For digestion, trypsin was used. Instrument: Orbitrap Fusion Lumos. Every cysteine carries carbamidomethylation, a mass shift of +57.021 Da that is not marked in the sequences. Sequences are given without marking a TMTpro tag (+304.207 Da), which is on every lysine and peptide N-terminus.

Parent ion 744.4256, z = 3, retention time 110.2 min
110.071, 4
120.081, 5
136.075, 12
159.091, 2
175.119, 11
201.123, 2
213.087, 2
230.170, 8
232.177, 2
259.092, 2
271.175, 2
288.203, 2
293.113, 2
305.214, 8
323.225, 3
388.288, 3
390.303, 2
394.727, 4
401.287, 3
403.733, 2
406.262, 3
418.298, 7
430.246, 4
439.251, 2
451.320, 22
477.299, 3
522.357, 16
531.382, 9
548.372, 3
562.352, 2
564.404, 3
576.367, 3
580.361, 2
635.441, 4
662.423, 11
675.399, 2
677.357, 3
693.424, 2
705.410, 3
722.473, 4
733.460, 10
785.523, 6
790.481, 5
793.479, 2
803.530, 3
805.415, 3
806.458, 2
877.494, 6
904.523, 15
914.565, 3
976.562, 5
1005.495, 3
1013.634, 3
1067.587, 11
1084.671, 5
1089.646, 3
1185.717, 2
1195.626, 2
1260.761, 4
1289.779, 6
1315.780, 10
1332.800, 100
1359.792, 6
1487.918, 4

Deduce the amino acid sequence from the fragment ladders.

Precursor (3+) at m/z 744.4256: neutral mass 2230.255 Da.

From a start of water plus a proton (19.018), the y ions read from the C-terminal end:
y1 451.320: +432.302 = K(+304.21)
y2 522.357: +71.037 = A
y3 635.441: +113.084 = L/I
y4 722.473: +87.032 = S
Step from the final y ion to the whole peptide (MH+): 1508.79 = an open gap

Take a proton (1.007) as the start and read the b series from the N-terminus:
b1 418.298: +417.291 = L/I with the terminal +304.21
b2 531.382: +113.084 = L/I
b3 662.423: +131.041 = M
b4 733.460: +71.037 = A
b5 790.481: +57.021 = G
b6 904.523: +114.042 = N
b7 1067.587: +163.064 = Y

Joining the ladders at b 1067.587 and y 722.473: 442.21 = an open gap

Sequence with mass gaps: LLMAGNY[442.21]SLAK. Each L may be isoleucine.

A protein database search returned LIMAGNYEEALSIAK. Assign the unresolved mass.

Gap 442.21 -> EEAL (442.206)
Its calculated mass is 2230.253 Da, and the precursor gives 2230.255.

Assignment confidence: confident
Peaks accounted for: y1 451.320; y2 522.357; b6 904.523; Imm-Y 136.075; b7 1067.587; b3 662.423; b4 733.460; b2 531.382; intact tag 305.214; b1 418.298; b5 790.481; y3 635.441; y4 722.473; a1 390.303